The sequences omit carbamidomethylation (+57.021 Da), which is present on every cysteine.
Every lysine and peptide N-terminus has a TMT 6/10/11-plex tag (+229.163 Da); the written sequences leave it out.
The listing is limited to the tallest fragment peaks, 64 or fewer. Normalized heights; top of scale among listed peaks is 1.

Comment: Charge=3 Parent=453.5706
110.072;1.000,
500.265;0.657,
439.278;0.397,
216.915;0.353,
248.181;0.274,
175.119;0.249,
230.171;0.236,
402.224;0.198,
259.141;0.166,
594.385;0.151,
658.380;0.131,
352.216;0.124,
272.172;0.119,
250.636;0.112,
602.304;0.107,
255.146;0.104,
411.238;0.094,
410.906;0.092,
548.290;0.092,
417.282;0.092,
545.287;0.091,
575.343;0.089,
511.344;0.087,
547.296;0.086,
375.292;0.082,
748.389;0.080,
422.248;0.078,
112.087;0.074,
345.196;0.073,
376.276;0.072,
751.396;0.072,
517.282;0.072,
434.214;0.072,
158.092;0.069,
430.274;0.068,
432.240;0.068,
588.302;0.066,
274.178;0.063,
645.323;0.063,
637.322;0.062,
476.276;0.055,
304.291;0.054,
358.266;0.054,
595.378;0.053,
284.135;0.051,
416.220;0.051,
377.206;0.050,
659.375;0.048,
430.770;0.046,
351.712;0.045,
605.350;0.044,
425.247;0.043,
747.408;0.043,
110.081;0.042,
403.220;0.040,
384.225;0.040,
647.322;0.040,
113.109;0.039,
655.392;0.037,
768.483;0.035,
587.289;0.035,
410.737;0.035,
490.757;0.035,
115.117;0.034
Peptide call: M(ox)VVM(ox)HPMPR, 99%
Molecular formula: C55[13C]4H100N15[15N]O14S3
Calculated monoisotopic mass: 1357.6872 Da
Precursor mass error: +2.1 ppm
Intensity explained: 43%
Backbone bonds with an ion: 7 of 8
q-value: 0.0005
Protein match: Multifunctional protein CAD (Cad, A0A8I5ZMM2)
Location: 2275-2283
Organism: Rattus norvegicus
Fragment annotation: 110.072: imm H; 500.265: y4; 175.119: y1; 230.171: whole tag; 658.380: b4-CH4SO; 272.172: y2; 250.636: y4++; 255.146: y2-NH3; 575.343: b3; 511.344: b3-CH4SO; 112.087: imm R-NH3; 158.092: y1-NH3; 432.240: precursor-CH4SO+++; 637.322: y5; 476.276: b2; 377.206: b1

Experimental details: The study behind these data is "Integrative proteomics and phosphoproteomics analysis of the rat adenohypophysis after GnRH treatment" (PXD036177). Sample from Rattus norvegicus. Recorded for this sample: material: adenohypophysis; multiplexed conditions: negative control and GnRH (gonadorelin) treated. Proteolytic enzyme: trypsin. MS2 spectra: HCD, acquired on Q Exactive HF.